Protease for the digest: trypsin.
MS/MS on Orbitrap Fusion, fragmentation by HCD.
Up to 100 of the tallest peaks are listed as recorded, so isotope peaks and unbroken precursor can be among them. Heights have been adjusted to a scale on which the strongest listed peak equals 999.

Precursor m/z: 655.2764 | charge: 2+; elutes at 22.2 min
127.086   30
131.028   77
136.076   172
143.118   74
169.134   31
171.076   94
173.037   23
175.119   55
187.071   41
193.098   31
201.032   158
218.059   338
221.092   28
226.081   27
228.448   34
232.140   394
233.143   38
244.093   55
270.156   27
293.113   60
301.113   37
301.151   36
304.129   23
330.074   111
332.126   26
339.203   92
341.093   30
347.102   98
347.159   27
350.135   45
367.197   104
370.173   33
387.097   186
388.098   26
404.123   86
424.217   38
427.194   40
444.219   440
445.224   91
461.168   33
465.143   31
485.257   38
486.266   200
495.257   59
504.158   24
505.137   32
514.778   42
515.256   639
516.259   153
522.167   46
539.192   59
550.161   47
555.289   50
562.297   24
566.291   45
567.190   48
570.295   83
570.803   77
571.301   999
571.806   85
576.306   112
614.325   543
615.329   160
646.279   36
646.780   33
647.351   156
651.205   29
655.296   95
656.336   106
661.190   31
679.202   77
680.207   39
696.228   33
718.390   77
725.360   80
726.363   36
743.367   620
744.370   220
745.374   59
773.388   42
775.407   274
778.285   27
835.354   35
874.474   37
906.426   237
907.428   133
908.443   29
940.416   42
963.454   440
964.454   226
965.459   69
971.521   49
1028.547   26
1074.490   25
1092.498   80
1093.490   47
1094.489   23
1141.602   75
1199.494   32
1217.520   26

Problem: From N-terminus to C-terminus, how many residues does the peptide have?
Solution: Its length is 12 residues.

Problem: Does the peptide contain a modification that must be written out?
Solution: None.

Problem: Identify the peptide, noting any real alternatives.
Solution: CNEGYEVAPDGR [confident]

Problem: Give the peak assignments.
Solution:
Imm-Y 136.076
y(1) 175.119
internal-EG 187.071
internal-GY-CO 193.098
b(2)-NH3 201.032
b(2) 218.059
internal-GY 221.092
internal-NE-H2O 226.081
y(2) 232.140
y(2) isotope 233.143
internal-NE 244.093
internal-YE 293.113
internal-NEG 301.113
b(3)-NH3 330.074
internal-EGY-H2O 332.126
b(3) 347.102
internal-EGY 350.135
b(4)-NH3 387.097
b(4)-NH3 isotope 388.098
b(4) 404.123
y(4)-NH3 427.194
y(4) 444.219
y(4) isotope 445.224
y(5) 515.256
y(5) isotope 516.259
a(5) 539.192
b(5)-NH3 550.161
b(5) 567.190
y(6) 614.325
y(6) isotope 615.329
b(6)-NH3 679.202
b(6)-NH3 isotope 680.207
b(6) 696.228
y(7)-H2O 725.360
y(7)-H2O isotope 726.363
y(7) 743.367
y(7) isotope 744.370
y(7) 2nd isotope 745.374
y(8) 906.426
y(8) isotope 907.428
y(9) 963.454
y(9) isotope 964.454
y(9) 2nd isotope 965.459
y(10)-H2O 1074.490
y(10) 1092.498

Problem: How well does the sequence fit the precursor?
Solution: The calculated m/z comes out at 655.2775, for an error of -1.7 ppm.

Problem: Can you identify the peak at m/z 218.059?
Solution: mz=218.059; ion=b(2); description=the first 2 residues (CN), charge 1+

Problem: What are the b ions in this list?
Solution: b2, b3, b4, b5 and b6.

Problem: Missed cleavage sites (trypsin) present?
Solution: It has none.